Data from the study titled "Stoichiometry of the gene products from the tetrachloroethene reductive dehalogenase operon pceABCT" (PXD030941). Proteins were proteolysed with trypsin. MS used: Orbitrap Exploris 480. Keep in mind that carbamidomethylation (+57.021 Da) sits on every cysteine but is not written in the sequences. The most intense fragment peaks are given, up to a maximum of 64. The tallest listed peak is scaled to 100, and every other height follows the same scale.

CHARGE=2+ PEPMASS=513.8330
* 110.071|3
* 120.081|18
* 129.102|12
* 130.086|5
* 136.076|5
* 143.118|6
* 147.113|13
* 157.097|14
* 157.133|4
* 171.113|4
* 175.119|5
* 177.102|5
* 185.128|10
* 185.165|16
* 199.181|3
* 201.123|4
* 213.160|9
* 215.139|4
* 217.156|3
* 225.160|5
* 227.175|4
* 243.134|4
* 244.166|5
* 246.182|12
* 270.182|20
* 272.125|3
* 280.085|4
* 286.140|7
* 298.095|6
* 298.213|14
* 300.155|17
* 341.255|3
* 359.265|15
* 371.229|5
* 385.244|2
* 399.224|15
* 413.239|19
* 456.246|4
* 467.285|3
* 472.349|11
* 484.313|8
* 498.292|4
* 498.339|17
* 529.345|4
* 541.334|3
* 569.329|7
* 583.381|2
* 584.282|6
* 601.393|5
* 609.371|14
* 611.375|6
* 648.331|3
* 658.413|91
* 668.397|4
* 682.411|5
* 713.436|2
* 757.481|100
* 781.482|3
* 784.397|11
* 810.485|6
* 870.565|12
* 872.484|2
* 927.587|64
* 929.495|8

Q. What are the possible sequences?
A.
  VGIVGEILVK | 0.99

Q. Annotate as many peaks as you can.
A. 147.113 = y1, 246.182 = y2, 359.265 = y3, 472.349 = y4, 601.393 = y5, 658.413 = y6, 757.481 = y7, 870.565 = y8, 927.587 = y9, 157.097 = b2, 270.182 = b3, 668.397 = b7, 781.482 = b8, 130.086 = y1-17, 341.255 = y3-18, 583.381 = y5-18, 129.102 = a2, 143.118 = int. GI-28, 171.113 = int. GI, 185.165 = int. IV-28, 199.181 = int. IL-28, 213.160 = int. IV, 215.139 = int. EI-28, 227.175 = int. IL, 243.134 = int. EI, 286.140 = int. VGE, 300.155 = int. GEI, 399.224 = int. IVGE, 413.239 = int. GEIL

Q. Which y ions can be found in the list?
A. y1, y2, y3, y4, y5, y6, y7, y8 and y9.

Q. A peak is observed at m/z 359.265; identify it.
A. What appears at m/z 359.265 is y3, namely the last 3 residues (LVK), charge 1+.

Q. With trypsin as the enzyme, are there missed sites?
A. The peptide contains none.